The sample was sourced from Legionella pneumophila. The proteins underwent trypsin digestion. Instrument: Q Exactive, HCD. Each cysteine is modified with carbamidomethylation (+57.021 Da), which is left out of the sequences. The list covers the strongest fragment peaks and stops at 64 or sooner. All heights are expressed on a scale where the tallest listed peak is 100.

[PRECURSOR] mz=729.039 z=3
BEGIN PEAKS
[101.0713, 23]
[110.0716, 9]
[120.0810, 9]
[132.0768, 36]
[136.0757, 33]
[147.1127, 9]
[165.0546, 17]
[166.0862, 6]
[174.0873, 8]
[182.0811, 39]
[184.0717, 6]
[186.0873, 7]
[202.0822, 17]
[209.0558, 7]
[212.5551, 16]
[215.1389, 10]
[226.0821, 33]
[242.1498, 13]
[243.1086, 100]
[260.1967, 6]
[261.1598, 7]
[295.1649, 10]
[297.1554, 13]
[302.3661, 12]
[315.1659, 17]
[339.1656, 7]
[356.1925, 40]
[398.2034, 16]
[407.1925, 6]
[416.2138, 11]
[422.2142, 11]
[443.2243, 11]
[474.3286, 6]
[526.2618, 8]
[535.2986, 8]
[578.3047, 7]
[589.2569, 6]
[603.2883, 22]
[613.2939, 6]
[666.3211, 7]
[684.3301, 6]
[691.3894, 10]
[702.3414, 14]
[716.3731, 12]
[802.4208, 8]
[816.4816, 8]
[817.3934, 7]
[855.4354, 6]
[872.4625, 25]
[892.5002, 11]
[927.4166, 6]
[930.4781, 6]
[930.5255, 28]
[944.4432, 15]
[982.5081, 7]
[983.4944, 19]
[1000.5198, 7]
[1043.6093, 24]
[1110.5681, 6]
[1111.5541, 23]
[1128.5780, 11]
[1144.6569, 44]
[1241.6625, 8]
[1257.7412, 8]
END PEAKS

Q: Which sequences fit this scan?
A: NQLSTSANQLQQGVLHGNLY - near certain, 99%

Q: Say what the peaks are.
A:
m/z 182.08: y(1)
m/z 295.16: y(2)
m/z 603.29: y(5)
m/z 716.37: y(6)
m/z 872.46: y(8)
m/z 1000.52: y(9)
m/z 1128.58: y(10)
m/z 1241.66: y(11)
m/z 243.11: b(2)
m/z 356.19: b(3)
m/z 443.22: b(4)
m/z 702.34: b(7)
m/z 944.44: b(9)
m/z 855.44: y(8)-NH3
m/z 983.49: y(9)-NH3
m/z 1111.55: y(10)-NH3
m/z 226.08: b(2)-NH3
m/z 339.17: b(3)-NH3
m/z 526.26: b(5)-H2O
m/z 613.29: b(6)-H2O
m/z 684.33: b(7)-H2O
m/z 927.42: b(9)-NH3
m/z 186.09: internal AN
m/z 242.15: internal QL
m/z 422.21: internal LHGN
m/z 101.07: immonium Q
m/z 110.07: immonium H
m/z 136.08: immonium Y

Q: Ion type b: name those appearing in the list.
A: b2, b3, b4, b7 and b9.